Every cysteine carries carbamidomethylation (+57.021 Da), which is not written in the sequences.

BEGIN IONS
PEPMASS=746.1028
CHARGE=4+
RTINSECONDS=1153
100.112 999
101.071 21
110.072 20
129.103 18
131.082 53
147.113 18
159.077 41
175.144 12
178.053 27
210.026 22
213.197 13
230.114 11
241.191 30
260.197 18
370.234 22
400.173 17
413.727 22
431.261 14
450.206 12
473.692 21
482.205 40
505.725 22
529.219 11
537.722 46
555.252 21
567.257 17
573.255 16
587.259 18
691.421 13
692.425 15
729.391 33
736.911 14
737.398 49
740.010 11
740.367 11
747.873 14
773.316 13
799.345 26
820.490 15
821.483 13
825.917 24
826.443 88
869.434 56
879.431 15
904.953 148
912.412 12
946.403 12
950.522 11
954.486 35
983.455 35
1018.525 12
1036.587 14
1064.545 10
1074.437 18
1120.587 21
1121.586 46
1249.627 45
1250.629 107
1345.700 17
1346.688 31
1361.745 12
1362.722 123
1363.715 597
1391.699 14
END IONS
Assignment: SAATHSPM(+15.99)M(+15.99)QVASGNGDRDPLPPGWEIK, probability 0.99
Mods: oxidation on M8 and oxidation on M9
Molecular formula: C126H197N37O43S2
Mass error: +0.5 ppm
Matched intensity: 25%
Cleavages seen: 14 of 27
Protein match: BAG family molecular chaperone regulator 3 (BAG3, O95817)
Taxon: Homo sapiens
Order not shown by the fragments: S1-A2, T4-S6, P7-M8, G14-D19, P20-L21, P23-E26
Labelled peaks:
imm(Q)	101.071
imm(H)	110.072
y1-H2O+	129.103
a2+	131.082
y1+	147.113
b2+	159.077
b3+	230.114
y2+	260.197
b8++	400.173
y7++	413.727
b5-H2O+	450.206
b9++	473.692
b10++	537.722
b6+	555.252
int. PPGWE	567.257
b11++	587.259
y6+	729.391
b8+	799.345
y15++	825.917
y7+	826.443
y16++	869.434
y17++	904.953
y18++	954.486
y9+	1036.587
b10+	1074.437

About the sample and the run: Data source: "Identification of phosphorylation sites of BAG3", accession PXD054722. Organism of origin: Homo sapiens. The study asks which BAG3 residues are phosphorylated by CaMKII, a kinase activated during proteasome inhibition. FLAG-tagged BAG3 was co-expressed in HEK293 cells with an empty Myc vector or with CaMKIIβ or CaMKIIδ (D-S) Myc constructs. BAG3 was then immunopurified and its phosphosites were mapped by LC-MS/MS. Experimental condition: strain: HEK293; material: cells; genotype: BAG3-FLAG + CaMKIIβ(D-S)-Myc overexpression; extract: anti-FLAG immunoprecipitate, BAG3 gel band, trypsin digest. The proteins had been digested by trypsin. Precursors were fragmented using HCD; instrument: Q Exactive.